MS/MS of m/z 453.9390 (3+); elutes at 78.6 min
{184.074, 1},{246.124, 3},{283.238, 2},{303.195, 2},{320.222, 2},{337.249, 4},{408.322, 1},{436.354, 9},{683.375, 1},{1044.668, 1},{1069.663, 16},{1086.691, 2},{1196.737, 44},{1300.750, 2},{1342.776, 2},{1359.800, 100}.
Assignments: 1359.800 = prec, 1069.663 = y8-NH3, 246.124 = a2, 1086.691 = y8, 683.375 = b5
Leading candidate: SWPRRLLLRY (toss-up)

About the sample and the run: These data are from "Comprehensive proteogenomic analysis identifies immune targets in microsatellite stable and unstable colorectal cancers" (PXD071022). The sample originates from Homo sapiens. Sample details: material: primary tumor tissue (colon); clinical group: colorectal adenocarcinoma; extract: HLA class I peptides (W6/32 immunoprecipitation). The peptides were not produced by a protease digestion step. Mass spectrometer: Orbitrap Ascend.